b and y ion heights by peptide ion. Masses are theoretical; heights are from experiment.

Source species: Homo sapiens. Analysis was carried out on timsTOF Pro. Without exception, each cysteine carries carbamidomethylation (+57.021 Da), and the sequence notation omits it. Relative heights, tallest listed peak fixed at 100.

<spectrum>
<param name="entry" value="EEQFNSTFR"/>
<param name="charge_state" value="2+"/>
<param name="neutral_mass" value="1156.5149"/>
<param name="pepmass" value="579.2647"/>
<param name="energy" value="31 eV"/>
<mz_values>259.092 322.187 387.151 423.235 510.267 534.219 624.310 648.262 771.378 899.437 1028.480</mz_values>
<intensity_values>19.0 6.7 23.1 30.1 24.2 1.1 100.0 8.2 71.7 35.5 8.6</intensity_values>
<ion>"b(2)" "y(2)" "b(3)" "y(3)" "y(4)" "b(4)" "y(5)" "b(5)" "y(6)" "y(7)" "y(8)"</ion>
</spectrum>

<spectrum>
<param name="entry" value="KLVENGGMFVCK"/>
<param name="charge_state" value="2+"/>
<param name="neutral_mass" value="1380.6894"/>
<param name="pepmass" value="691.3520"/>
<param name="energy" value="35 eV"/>
<mz_values>307.143 341.255 406.212 470.297 553.280 684.321 698.383 798.364 829.424 912.407 976.492 1041.449 1075.560 1140.518 1253.602</mz_values>
<intensity_values>100.0 51.7 84.8 25.3 31.5 48.3 74.7 39.9 32.0 32.6 12.9 36.5 44.4 27.0 20.2</intensity_values>
<ion>"y(2)" "b(3)" "y(3)" "b(4)" "y(4)" "y(5)" "b(7)" "y(7)" "b(8)" "y(8)" "b(9)" "y(9)" "b(10)" "y(10)" "y(11)"</ion>
</spectrum>

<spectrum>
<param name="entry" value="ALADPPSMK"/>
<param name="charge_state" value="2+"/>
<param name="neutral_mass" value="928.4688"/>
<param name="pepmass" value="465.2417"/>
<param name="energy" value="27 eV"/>
<mz_values>278.153 365.185 462.238 559.291 674.318 745.355</mz_values>
<intensity_values>9.7 22.9 23.1 100.0 13.0 27.2</intensity_values>
<ion>"y(2)" "y(3)" "y(4)" "y(5)" "y(6)" "y(7)"</ion>
</spectrum>

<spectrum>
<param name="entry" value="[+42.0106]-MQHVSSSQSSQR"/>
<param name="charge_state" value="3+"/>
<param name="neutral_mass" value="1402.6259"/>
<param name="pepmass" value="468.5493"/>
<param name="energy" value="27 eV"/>
<mz_values>302.117 390.210 439.176 477.242 538.244 605.300 625.276 692.332 712.308 779.364 799.340 965.465</mz_values>
<intensity_values>35.6 69.3 88.3 82.2 100.0 62.0 47.2 54.0 98.1 41.1 15.3 23.3</intensity_values>
<ion>"b(2)" "y(3)" "b(3)" "y(4)" "b(4)" "y(5)" "b(5)" "y(6)" "b(6)" "y(7)" "b(7)" "y(9)"</ion>
</spectrum>

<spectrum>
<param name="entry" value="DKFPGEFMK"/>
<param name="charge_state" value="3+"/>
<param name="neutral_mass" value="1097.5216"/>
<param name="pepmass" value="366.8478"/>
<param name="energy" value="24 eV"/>
<mz_values>244.129 391.198 425.222 545.272 554.264 611.286</mz_values>
<intensity_values>43.5 100.0 23.7 46.6 77.1 42.0</intensity_values>
<ion>"b(2)" "b(3)" "y(3)" "b(5)" "y(4)" "y(5)"</ion>
</spectrum>

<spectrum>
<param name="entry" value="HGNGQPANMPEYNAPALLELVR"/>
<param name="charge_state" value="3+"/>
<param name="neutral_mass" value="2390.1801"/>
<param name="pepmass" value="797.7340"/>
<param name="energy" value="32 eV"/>
<mz_values>274.187 387.271 454.196 455.790 491.308 494.211 516.314 591.263 741.315 742.482 742.909 776.343 907.384 910.572 949.496 981.609 1013.525 1095.652 1133.479 1481.623</mz_values>
<intensity_values>82.0 48.4 100.0 57.0 73.4 50.0 64.8 51.6 65.6 55.5 64.1 64.1 56.2 43.8 52.3 14.1 48.4 35.2 31.2 43.8</intensity_values>
<ion>"y(2)" "y(3)" "b(9)++" "y(8)++" "y(9)++" "b(5)" "y(4)" "b(6)" "b(14)++" "y(6)" "y(13)++" "b(8)" "b(9)" "y(8)" "y(17)++" "y(9)" "y(18)++" "y(10)" "b(11)" "b(14)"</ion>
</spectrum>

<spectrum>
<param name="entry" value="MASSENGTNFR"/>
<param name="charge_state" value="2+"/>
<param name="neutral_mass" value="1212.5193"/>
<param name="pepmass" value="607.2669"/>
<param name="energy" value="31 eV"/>
<mz_values>290.117 322.187 506.192 537.278 594.299 620.234 677.256 708.342 778.304 837.385 924.417 1011.449 1082.486</mz_values>
<intensity_values>55.5 42.6 5.8 21.9 100.0 16.8 40.6 43.2 44.5 26.4 42.6 40.0 53.6</intensity_values>
<ion>"b(3)" "y(2)" "b(5)" "y(4)" "y(5)" "b(6)" "b(7)" "y(6)" "b(8)" "y(7)" "y(8)" "y(9)" "y(10)"</ion>
</spectrum>

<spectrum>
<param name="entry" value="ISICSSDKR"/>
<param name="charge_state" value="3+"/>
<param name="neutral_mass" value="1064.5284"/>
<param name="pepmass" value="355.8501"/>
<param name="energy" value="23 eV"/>
<mz_values>303.214 376.671 418.241 433.213 476.729 505.273 592.305 752.336 865.420</mz_values>
<intensity_values>15.4 35.6 32.2 33.0 24.7 22.5 100.0 66.7 18.7</intensity_values>
<ion>"y(2)" "y(6)++" "y(3)" "y(7)++" "y(8)++" "y(4)" "y(5)" "y(6)" "y(7)"</ion>
</spectrum>